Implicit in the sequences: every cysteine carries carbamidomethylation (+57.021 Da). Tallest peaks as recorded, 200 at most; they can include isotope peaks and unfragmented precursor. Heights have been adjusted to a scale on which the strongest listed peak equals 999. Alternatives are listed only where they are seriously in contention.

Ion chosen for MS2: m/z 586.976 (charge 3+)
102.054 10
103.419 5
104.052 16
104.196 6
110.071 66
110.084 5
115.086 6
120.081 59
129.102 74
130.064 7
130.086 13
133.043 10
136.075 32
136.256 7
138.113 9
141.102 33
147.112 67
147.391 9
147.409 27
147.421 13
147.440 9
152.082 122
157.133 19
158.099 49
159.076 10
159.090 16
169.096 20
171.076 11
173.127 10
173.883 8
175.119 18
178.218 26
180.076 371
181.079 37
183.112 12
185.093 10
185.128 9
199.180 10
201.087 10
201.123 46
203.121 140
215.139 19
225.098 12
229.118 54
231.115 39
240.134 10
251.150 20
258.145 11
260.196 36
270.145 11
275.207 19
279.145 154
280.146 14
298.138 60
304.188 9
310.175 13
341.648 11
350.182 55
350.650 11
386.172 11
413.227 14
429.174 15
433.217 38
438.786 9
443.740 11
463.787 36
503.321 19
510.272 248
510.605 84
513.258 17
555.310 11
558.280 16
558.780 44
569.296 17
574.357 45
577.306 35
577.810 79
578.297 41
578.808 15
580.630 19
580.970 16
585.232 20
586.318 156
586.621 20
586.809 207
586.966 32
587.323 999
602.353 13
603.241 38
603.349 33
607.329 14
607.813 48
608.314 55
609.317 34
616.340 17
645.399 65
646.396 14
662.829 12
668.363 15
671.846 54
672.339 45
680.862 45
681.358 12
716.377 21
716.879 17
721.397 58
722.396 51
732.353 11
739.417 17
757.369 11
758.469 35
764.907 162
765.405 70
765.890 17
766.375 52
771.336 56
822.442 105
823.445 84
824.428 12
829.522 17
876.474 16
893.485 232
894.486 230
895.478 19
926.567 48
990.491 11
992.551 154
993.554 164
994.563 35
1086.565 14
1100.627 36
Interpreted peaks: imm E at 102.054, imm M at 104.052, y_1-H2O at 129.102, y_1-NH3 at 130.086, y_1 at 147.112, a_2 at 203.121, b_2 at 231.115, y_2 at 275.207, internal PAE at 298.138, internal PAEM at 429.174, y_9++ at 463.787, y_4 at 503.321, y_15+++ at 510.272, y_15+++ M+1 at 510.605, y_5 at 574.357, internal PAEMSS at 603.241, y_12-H2O++ at 607.329, y_12++ at 616.340, y_6 at 645.399, y_6 M+1 at 646.396, y_13-H2O++ at 671.846, y_13-NH3++ at 672.339, y_13++ at 680.862, y_13++ M+1 at 681.358, y_14++ at 716.377, y_14++ M+1 at 716.879, y_7 at 758.469, y_15++ at 764.907, y_15++ M+1 at 765.405, y_8 at 829.522, y_9 at 926.567, y_11 at 1100.627
Proposed peptide: MVPAEMSSPALAAVEKK
Posterior probability: 99%
Other contenders: none close
Backbone bonds with an ion: 13 of 16
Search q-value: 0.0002
Neutral mass: 1757.906 Da
Order not fixed by the main ion series: M1-V2, V14-E15

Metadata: Sample conditions: run type: standard; material: synthetic tryptic peptide pool. Peptides were fragmented with HCD and the spectra were recorded on Orbitrap Fusion ETD. Origin: chemical peptide synthesis.